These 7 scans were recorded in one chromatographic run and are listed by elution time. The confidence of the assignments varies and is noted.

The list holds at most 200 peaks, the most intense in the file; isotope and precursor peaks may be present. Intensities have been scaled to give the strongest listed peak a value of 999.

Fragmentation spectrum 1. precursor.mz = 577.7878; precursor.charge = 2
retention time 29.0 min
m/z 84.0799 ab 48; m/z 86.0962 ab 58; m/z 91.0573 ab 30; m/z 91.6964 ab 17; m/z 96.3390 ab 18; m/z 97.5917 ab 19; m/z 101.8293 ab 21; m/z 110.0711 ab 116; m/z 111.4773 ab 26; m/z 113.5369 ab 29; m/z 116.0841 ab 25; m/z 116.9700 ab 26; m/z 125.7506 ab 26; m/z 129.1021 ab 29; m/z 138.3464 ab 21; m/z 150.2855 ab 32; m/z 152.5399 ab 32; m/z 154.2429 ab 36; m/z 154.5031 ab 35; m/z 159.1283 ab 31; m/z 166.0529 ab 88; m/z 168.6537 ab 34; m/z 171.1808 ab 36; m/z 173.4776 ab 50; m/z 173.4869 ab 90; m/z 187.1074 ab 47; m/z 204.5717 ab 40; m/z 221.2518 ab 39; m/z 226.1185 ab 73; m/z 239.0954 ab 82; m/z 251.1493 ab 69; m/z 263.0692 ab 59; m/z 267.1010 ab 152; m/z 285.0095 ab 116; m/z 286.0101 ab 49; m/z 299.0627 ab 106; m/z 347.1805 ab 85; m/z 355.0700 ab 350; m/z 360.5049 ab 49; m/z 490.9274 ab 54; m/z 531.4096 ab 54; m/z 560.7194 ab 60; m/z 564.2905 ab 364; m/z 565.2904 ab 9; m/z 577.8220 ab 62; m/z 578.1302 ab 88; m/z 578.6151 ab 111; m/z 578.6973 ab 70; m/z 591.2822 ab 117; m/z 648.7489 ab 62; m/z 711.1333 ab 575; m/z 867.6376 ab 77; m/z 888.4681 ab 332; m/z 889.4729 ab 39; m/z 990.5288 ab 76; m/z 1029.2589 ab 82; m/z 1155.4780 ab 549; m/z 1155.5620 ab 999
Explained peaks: 86.0962 imm. L/I, 110.0711 imm. H, 166.0529 y1, 251.1493 b2, 267.1010 y2, 347.1805 b3-18, 564.2905 b5, 565.2904 b5 13C, 591.2822 y5, 888.4681 b8, 889.4729 b8 13C
Proposed peptide: HLNAQPQVTM(ox)
Est. probability: 0.90
PTMs: oxidation on M10; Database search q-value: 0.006; Protein: Polyadenylate-binding protein 1 (PABPC1, P11940); Organism: Homo sapiens; Residues whose order the peaks leave open: H1-L2, N3-Q5, P6-V8

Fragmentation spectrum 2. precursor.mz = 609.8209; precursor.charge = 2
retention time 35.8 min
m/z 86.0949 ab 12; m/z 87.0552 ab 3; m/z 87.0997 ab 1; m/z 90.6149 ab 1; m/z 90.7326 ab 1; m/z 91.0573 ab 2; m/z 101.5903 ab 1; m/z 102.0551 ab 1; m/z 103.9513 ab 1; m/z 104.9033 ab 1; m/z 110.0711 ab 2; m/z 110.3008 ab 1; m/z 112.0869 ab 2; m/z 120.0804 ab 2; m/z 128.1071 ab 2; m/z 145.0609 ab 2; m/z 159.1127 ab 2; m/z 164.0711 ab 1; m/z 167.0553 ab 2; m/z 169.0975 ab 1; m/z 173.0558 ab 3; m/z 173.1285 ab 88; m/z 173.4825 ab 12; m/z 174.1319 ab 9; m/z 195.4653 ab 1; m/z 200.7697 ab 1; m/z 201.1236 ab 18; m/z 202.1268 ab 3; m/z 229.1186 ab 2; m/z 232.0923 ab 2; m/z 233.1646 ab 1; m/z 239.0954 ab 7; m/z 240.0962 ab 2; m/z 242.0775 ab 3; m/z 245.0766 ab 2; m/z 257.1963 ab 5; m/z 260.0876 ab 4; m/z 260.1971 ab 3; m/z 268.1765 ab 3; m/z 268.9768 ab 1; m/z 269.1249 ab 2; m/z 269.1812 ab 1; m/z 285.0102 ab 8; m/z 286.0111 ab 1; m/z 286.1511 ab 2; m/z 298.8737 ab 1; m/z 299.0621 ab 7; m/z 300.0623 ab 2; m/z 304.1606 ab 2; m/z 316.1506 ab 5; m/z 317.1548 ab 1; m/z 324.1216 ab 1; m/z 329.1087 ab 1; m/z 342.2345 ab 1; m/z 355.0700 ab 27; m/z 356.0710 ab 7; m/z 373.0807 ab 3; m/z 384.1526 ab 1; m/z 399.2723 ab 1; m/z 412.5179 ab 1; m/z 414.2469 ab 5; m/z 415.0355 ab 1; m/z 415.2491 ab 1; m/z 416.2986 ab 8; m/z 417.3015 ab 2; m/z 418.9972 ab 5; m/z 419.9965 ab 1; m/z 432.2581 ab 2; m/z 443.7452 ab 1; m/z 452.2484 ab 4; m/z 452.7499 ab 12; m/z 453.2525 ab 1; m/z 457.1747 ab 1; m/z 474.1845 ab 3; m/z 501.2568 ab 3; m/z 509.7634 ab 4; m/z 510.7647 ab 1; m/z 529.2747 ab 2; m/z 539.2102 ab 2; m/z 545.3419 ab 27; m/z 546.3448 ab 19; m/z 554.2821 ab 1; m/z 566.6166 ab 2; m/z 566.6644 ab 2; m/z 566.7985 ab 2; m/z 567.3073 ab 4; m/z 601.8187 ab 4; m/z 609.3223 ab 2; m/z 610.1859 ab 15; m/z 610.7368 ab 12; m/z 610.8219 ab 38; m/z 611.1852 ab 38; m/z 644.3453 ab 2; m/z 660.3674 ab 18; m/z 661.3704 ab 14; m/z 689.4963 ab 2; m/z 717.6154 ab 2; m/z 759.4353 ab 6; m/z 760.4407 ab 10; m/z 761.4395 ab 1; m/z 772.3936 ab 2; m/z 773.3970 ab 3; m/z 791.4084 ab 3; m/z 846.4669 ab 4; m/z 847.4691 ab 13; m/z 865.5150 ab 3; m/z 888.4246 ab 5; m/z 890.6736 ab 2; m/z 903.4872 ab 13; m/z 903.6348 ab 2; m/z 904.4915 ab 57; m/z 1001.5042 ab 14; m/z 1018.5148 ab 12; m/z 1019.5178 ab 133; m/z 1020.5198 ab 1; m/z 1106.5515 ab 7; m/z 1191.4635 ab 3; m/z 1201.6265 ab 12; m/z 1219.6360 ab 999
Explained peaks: 86.0949 imm. L/I, 87.0997 imm. L/I 13C, 102.0551 imm. E, 112.0869 imm. R-17, 173.1285 a2, 174.1319 a2 13C, 201.1236 b2, 202.1268 b2 13C, 260.1971 y2, 316.1506 b3, 317.1548 b3 13C, 399.2723 y3-17, 416.2986 y3, 417.3015 y3 13C, 452.2484 y8^2, 509.7634 y9^2, 545.3419 y4, 546.3448 y4 13C, 660.3674 y5, 661.3704 y5 13C, 759.4353 y6, 846.4669 y7, 903.4872 y8, 1018.5148 y9
Proposed peptide: SLDGSVDERKL
Est. probability: 0.90
PTMs: none; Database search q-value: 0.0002; Protein: Speriolin-like protein (SPATC1L, Q9H0A9); Organism: Homo sapiens; Residues whose order the peaks leave open: S1-L2, K10-L11

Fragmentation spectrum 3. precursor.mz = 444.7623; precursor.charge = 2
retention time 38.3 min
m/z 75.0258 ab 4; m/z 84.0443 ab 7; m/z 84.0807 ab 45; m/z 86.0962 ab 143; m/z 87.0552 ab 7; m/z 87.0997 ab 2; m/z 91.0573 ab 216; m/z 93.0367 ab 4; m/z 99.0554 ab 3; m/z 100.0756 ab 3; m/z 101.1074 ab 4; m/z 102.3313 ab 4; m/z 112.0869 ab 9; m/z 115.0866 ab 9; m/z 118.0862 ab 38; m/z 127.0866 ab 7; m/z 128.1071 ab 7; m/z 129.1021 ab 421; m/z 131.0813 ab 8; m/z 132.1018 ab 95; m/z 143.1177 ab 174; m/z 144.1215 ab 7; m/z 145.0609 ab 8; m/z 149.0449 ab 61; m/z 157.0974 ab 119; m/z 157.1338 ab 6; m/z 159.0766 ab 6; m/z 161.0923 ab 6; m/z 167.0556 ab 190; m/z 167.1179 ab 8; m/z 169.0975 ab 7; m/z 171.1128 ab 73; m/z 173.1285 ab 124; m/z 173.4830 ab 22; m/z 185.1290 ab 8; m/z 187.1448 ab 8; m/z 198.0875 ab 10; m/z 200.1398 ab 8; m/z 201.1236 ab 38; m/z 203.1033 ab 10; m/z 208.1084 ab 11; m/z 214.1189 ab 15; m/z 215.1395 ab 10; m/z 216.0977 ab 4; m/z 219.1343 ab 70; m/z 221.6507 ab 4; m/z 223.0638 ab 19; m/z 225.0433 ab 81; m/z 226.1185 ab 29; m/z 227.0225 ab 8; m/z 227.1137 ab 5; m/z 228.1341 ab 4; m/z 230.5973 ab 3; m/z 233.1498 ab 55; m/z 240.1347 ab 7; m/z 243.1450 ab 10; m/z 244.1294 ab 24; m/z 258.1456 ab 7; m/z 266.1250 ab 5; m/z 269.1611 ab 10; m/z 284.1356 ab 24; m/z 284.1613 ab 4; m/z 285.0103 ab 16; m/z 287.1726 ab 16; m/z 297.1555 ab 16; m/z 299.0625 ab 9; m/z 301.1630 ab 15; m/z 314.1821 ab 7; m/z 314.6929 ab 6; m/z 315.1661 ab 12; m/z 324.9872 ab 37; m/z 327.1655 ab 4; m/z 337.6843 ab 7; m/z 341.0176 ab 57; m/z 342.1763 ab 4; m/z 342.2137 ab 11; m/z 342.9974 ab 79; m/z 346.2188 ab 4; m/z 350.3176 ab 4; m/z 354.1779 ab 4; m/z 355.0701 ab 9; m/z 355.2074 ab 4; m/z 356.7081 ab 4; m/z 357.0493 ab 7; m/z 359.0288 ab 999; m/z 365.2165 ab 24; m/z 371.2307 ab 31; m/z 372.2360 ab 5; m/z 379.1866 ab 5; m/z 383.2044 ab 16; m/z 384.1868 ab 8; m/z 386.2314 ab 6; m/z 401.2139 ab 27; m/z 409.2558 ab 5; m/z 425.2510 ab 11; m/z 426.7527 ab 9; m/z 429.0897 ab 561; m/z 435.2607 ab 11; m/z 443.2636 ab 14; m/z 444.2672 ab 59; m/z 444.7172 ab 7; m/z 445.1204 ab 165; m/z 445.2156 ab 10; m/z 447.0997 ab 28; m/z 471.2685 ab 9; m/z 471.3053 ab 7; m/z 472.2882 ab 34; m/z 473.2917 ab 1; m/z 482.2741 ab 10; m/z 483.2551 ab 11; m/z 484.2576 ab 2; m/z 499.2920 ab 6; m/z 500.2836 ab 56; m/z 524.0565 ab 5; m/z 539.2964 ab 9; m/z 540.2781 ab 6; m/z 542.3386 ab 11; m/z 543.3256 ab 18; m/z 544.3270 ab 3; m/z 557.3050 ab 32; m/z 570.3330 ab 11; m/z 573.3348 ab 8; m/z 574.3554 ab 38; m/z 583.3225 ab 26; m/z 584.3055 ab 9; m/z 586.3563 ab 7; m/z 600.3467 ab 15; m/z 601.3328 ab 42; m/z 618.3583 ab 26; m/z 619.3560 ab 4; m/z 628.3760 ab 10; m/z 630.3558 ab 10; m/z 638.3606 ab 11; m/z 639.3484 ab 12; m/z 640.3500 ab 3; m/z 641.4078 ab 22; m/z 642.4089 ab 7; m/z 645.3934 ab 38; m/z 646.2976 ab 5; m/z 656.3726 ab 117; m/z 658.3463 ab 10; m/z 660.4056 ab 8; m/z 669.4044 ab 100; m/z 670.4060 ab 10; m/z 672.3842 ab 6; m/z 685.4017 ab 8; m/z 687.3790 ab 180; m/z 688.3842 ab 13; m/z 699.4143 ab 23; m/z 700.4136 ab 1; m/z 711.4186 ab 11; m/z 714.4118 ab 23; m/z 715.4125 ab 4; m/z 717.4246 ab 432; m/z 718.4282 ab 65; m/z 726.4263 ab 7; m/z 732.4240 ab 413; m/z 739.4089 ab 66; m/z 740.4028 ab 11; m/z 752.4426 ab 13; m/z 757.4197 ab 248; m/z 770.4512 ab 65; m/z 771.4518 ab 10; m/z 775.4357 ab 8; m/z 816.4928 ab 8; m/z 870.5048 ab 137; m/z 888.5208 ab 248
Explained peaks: 84.0807 imm. K-17, 86.0962 imm. L/I, 87.0552 imm. N, 87.0997 imm. L/I 13C, 101.1074 imm. K, 129.1021 a2, 132.1018 y1, 157.0974 b2, 215.1395 y2-18, 226.1185 b3-18, 233.1498 y2, 240.1347 internal VSA-18, 244.1294 b3, 258.1456 internal VSA, 287.1726 a4, 297.1555 b4-18, 314.1821 internal AKN, 315.1661 b4, 342.2137 internal KNV, 401.2139 internal SAKN, 425.2510 b5-18, 443.2636 internal KNVT, 539.2964 b6-18, 540.2781 b6-17, 557.3050 b6, 574.3554 y5, 628.3760 a7, 638.3606 b7-18, 639.3484 b7-17, 640.3500 b7-17 13C, 645.3934 y6, 656.3726 b7, 714.4118 y7-18, 715.4125 y7-18 13C, 732.4240 y7, 739.4089 b8-18, 757.4197 b8, 888.5208 parent
Proposed peptide: GVSAKNVTL
Est. probability: 0.99
PTMs: none; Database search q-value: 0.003; Protein: DNA-directed RNA polymerase II subunit RPB1 (POLR2A, P24928); Organism: Homo sapiens; Residues whose order the peaks leave open: G1-V2, K5-N6
Looks chimeric with: AVGSRVVTV (2+, m/z 444.27): 118.0862 y1, 171.1128 b2, 219.1343 y2, 228.1341 b3, 471.2685 b5, 570.3330 b6, 660.4056 y6, 669.4044 b7, 717.4246 y7, 770.4512 b8, 816.4928 y8

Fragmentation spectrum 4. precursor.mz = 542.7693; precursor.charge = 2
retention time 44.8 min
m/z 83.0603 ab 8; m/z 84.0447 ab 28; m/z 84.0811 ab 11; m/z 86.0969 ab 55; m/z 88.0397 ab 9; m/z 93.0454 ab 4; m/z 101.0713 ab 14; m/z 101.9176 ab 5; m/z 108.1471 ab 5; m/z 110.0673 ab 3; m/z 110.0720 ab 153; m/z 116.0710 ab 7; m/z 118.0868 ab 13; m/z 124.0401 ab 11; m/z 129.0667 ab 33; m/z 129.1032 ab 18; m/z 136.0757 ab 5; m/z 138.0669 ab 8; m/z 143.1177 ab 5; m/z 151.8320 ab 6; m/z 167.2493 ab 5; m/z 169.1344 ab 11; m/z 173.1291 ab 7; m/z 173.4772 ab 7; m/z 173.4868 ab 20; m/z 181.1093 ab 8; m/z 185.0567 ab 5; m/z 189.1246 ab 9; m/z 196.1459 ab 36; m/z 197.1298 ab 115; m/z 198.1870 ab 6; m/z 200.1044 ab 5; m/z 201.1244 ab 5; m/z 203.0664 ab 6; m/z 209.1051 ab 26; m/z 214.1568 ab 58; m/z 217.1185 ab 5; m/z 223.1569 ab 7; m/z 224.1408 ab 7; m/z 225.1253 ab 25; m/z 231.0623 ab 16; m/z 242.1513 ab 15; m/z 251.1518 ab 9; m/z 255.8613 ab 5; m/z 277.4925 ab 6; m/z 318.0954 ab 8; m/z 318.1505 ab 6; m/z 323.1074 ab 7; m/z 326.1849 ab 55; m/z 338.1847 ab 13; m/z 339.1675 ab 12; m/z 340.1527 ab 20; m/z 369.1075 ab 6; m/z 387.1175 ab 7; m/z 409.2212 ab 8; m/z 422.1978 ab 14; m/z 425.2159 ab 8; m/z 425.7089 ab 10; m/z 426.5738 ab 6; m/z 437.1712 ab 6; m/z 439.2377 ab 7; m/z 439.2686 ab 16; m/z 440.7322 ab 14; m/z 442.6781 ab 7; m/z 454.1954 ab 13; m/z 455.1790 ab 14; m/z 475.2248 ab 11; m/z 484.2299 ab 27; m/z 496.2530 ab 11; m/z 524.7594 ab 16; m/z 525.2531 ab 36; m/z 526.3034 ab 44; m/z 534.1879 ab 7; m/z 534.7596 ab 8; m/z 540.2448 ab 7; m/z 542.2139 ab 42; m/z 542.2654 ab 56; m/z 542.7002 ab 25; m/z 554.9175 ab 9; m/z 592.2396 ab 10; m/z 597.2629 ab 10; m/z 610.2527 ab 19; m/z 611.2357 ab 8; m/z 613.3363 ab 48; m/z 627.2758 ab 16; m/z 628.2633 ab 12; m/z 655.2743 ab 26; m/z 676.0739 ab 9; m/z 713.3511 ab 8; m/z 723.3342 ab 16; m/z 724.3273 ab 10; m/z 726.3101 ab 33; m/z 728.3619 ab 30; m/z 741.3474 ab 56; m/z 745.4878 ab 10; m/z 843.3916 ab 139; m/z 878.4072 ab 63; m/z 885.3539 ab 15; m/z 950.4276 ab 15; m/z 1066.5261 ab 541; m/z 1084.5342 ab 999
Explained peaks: 84.0447 imm. Q-17, 86.0969 imm. L/I, 88.0397 imm. D, 101.0713 a1, 110.0720 imm. H, 118.0868 y1, 189.1246 y2, 214.1568 a2, 224.1408 b2-18, 225.1253 b2-17, 242.1513 b2, 318.0954 internal DDS, 326.1849 y3, 338.1847 internal SLH, 339.1675 b3-18, 340.1527 b3-17, 409.2212 internal SLHA, 422.1978 y8^2, 425.2159 internal SSLH, 439.2686 y4, 454.1954 b4-18, 455.1790 b4-17, 475.2248 b9-18^2, 484.2299 b9^2, 526.3034 y5, 613.3363 y6, 628.2633 b6-18, 728.3619 y7, 741.3474 b7-18, 843.3916 y8, 878.4072 b8-18, 950.4276 b9-17, 1084.5342 parent
Proposed peptide: QIDDSSLHAV
Est. probability: 0.99
PTMs: none; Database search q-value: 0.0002; Protein: RNA-binding protein 26 (RBM26, Q5T8P6); Organism: Homo sapiens; Residues whose order the peaks leave open: Q1-I2

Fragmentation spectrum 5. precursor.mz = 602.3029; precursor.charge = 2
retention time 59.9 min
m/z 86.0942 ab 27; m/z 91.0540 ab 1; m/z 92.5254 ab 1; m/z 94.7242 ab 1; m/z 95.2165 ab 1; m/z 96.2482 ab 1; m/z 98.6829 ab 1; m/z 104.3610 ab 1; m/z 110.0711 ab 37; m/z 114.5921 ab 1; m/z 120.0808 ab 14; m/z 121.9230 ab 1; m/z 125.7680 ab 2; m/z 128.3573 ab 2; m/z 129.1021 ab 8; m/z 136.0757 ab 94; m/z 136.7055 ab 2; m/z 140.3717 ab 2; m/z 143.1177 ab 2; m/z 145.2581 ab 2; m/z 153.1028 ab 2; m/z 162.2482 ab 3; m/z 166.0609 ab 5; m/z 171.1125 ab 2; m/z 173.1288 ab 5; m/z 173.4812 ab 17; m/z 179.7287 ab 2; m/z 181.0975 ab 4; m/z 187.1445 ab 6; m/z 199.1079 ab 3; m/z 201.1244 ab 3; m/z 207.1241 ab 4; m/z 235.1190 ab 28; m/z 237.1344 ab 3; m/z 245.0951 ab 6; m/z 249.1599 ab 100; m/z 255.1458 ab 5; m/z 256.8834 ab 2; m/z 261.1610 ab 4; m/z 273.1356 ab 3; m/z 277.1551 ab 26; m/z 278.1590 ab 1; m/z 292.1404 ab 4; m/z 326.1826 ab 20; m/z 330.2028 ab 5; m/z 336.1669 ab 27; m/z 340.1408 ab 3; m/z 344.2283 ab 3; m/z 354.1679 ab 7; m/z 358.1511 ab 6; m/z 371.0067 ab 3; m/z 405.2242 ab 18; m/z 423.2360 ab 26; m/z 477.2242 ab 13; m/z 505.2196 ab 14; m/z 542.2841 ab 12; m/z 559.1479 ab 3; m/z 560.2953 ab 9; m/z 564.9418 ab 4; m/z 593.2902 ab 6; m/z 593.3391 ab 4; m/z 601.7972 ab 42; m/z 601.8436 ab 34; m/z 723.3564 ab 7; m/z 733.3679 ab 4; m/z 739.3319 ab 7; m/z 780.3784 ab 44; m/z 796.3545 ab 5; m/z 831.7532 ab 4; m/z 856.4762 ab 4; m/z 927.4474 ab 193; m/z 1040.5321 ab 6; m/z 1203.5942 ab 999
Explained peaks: 110.0711 imm. H, 120.0808 imm. F, 136.0757 imm. Y, 171.1125 y2-18, 249.1599 a2, 277.1551 b2, 278.1590 b2 13C, 292.1404 internal PHG, 326.1826 y3, 358.1511 internal GYH, 405.2242 y4-18, 423.2360 y4, 505.2196 internal FGYH, 560.2953 y5, 593.2902 parent-18^2, 723.3564 y6, 780.3784 y7, 927.4474 y8, 1040.5321 y9, 1203.5942 parent
Proposed peptide: YIFGYHPHGI
Est. probability: 0.90
PTMs: none; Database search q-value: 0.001; Protein: Diacylglycerol O-acyltransferase 2 (DGAT2, Q96PD7); Organism: Homo sapiens; Residues whose order the peaks leave open: H8-I10

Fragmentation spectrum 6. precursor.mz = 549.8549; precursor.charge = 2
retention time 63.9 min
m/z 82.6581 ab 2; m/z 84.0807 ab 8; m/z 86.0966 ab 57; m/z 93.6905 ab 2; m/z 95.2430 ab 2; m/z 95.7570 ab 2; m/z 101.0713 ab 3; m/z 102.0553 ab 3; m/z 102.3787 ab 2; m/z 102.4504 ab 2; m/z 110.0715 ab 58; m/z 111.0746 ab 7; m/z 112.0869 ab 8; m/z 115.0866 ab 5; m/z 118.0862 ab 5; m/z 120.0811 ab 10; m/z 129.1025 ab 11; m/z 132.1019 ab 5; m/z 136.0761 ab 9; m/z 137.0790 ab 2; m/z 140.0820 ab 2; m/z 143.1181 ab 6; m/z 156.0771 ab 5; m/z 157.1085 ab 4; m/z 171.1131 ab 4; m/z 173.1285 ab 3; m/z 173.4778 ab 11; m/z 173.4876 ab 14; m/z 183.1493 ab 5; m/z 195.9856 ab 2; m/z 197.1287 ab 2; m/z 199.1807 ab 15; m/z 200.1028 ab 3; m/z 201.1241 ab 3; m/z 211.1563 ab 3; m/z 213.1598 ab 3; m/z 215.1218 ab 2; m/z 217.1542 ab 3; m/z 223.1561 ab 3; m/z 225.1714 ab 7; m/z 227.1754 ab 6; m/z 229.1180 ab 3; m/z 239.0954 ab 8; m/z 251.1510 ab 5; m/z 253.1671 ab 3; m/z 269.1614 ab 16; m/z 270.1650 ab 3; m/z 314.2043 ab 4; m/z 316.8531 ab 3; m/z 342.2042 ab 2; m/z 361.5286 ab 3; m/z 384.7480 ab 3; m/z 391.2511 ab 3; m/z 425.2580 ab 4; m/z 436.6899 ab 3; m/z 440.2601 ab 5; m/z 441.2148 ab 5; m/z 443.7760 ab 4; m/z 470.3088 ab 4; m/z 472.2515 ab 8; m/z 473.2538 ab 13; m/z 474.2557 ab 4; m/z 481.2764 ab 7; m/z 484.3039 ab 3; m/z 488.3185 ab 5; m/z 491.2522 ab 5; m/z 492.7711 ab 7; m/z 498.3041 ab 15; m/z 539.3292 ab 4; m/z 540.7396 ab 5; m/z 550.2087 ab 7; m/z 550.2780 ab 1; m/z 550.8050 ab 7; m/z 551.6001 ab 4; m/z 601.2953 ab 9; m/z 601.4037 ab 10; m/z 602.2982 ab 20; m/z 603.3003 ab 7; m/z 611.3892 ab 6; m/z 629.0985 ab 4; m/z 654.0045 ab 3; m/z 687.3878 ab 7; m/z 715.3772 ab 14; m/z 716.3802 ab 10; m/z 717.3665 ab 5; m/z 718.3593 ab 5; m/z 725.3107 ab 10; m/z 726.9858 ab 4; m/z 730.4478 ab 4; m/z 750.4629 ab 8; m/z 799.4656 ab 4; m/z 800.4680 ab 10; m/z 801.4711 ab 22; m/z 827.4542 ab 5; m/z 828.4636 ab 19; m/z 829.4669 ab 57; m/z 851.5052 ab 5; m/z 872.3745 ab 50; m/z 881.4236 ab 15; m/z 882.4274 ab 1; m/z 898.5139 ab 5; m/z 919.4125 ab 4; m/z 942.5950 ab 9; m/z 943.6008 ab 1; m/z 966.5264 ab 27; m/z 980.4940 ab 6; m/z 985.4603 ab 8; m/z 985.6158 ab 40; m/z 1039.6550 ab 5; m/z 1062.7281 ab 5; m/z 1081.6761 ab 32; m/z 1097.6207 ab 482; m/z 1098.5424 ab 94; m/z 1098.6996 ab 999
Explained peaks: nothing assigned
Proposed peptide: unidentified

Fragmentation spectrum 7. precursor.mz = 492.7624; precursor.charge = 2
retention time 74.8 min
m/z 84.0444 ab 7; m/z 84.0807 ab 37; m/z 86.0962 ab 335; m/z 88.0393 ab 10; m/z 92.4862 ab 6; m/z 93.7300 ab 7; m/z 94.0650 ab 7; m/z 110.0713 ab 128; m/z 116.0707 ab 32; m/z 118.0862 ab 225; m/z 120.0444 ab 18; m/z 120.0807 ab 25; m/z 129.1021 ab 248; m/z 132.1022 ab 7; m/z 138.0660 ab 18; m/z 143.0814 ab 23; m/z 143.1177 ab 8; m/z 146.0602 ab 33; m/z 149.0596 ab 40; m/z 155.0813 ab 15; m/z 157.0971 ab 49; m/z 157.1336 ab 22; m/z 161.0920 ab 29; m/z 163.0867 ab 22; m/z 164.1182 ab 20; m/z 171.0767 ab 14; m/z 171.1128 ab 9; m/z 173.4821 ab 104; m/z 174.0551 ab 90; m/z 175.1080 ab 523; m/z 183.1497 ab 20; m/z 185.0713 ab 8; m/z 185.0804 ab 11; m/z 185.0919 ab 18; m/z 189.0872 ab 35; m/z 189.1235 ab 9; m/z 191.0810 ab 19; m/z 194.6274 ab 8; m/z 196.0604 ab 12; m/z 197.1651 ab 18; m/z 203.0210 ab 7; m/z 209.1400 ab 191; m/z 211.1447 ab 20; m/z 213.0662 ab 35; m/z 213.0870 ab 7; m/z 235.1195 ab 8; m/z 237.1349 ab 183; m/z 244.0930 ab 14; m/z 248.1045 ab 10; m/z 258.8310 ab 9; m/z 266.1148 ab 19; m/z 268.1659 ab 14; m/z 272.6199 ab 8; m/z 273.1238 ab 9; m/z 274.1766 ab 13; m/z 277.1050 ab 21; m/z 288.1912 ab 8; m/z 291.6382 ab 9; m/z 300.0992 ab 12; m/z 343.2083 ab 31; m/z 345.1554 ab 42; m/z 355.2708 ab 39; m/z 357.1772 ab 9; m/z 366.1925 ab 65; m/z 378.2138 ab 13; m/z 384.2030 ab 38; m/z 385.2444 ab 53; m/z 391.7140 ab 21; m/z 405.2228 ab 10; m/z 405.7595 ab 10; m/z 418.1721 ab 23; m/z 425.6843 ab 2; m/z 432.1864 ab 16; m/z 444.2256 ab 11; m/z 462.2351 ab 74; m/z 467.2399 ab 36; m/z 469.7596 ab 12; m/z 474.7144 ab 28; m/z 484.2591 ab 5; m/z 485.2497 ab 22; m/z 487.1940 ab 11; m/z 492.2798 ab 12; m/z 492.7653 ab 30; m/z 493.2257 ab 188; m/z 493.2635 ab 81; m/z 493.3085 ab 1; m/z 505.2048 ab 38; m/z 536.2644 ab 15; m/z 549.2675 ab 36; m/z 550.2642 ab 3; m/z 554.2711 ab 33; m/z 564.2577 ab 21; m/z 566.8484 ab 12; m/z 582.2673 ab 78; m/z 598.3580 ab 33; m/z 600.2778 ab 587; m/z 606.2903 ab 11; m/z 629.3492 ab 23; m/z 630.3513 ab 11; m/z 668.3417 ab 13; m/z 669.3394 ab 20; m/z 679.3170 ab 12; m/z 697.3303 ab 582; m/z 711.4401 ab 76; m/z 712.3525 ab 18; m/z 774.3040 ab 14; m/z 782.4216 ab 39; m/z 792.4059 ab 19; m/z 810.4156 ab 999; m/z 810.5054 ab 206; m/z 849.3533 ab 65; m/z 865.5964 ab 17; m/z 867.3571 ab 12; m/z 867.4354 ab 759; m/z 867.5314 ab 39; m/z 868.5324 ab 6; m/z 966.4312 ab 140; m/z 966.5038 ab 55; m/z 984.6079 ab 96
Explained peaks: 86.0962 imm. L/I, 88.0393 imm. D, 110.0713 imm. H, 118.0862 y1, 120.0807 imm. F, 143.1177 internal LG-28, 157.0971 y2-18, 171.1128 internal LG, 175.1080 y2, 183.1497 internal PL-28, 185.0919 internal DP-28, 209.1400 a2, 211.1447 internal PL, 213.0870 internal DP, 237.1349 b2, 268.1659 internal PLG, 288.1912 y3, 291.6382 b5-18^2, 366.1925 b3-18, 384.2030 b3, 385.2444 y4, 467.2399 b4-18, 485.2497 b4, 582.2673 b5-18, 600.2778 b5, 669.3394 a6, 679.3170 b6-18, 697.3303 b6, 782.4216 a7, 792.4059 b7-18, 810.4156 b7, 867.4354 b8
Proposed peptide: HVFTDPLGV
Est. probability: 0.99
PTMs: none; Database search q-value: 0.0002; Protein: C-Jun-amino-terminal kinase-interacting protein 4 (SPAG9, O60271); Organism: Homo sapiens; Residues whose order the peaks leave open: H1-V2

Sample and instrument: Source species: Homo sapiens. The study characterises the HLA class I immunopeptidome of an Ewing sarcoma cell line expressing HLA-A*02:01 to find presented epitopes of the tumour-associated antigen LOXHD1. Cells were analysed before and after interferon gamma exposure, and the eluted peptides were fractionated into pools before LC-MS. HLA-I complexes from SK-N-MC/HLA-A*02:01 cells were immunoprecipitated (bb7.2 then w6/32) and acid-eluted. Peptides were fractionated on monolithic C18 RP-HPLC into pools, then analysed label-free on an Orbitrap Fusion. The sample: run type: fraction series; strain: SK-N-MC expressing HLA-A*02:01; material: cells; health: Ewing sarcoma; treatment: untreated; extract: HLA class I peptides (bb7.2 immunoprecipitation); fraction: 4. The peptides under study were measured in the absence of a protease digestion step. The instrument in this experiment was Orbitrap Fusion.